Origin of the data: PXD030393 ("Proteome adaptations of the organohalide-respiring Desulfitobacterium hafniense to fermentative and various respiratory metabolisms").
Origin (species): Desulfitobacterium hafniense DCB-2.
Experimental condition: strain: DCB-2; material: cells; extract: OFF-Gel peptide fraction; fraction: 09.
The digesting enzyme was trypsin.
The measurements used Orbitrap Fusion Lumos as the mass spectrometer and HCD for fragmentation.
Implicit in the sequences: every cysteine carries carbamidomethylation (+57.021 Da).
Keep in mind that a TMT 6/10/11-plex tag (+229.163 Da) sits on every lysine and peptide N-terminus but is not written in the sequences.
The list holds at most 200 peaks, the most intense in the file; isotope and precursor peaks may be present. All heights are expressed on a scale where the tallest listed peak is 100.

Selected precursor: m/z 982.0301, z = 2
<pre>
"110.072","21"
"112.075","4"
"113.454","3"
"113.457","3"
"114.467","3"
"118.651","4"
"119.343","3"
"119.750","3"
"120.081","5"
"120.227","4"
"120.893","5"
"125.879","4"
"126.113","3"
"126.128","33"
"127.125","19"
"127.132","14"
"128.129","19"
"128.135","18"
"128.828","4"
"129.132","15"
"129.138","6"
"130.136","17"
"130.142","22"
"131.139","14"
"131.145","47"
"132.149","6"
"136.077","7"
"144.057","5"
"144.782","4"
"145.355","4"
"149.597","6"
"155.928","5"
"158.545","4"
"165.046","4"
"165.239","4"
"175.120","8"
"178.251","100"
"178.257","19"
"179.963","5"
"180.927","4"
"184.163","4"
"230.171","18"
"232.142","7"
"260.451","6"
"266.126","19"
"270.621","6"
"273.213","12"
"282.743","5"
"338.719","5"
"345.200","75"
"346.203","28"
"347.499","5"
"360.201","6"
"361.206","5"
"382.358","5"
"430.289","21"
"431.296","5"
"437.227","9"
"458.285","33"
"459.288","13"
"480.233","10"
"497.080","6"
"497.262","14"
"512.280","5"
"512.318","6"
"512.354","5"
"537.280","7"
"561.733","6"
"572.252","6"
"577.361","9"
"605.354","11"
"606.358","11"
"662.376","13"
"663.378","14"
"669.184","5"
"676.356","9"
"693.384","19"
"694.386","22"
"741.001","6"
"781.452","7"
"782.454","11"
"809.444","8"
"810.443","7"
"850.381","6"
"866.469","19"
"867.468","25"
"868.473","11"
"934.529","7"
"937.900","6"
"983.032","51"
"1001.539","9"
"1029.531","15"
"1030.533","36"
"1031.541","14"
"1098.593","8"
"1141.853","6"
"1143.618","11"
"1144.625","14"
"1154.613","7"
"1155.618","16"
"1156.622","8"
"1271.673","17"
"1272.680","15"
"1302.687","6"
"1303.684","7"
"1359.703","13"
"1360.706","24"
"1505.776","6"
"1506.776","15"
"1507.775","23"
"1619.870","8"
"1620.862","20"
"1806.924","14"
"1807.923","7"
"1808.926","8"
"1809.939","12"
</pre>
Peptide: DIFGFGYIQPVHQGR - secure, 99%
PTMs: only the fixed ones
Calculated mass: 1962.0315 Da
Share of listed intensity explained: 45%
Backbone bonds with an ion: 12 of 14
Protein: Tryptophanase (tnaA, Q24Q61)
Residues: 93-107
Taxon: Desulfitobacterium hafniense
Precursor neutral mass: 1962.046 Da
Order not fixed by the main ion series: I8-Q9, P10-V11
Fragment assignments:
imm H 110.072
imm F 120.081
tag reporter 126.128
tag reporter 127.125
tag reporter 127.132
tag reporter 128.129
tag reporter 128.135
tag reporter 129.132
tag reporter 129.138
tag reporter 130.136
tag reporter 130.142
tag reporter 131.139
tag reporter 131.145
tag reporter M+1 132.149
imm Y 136.077
y_1 175.120
whole tag 230.171
y_2 232.142
b_1 345.200
b_1 M+1 346.203
y_3 360.201
a_2 430.289
a_2 M+1 431.296
b_2 458.285
b_2 M+1 459.288
y_4-NH3 480.233
y_4 497.262
a_3 577.361
b_3 605.354
b_4 662.376
y_6-NH3 676.356
y_6 693.384
a_5 781.452
b_5 809.444
b_5 M+1 810.443
b_6 866.469
y_8 934.529
a_7 1001.539
b_7 1029.531
y_10 1154.613
y_13 1505.776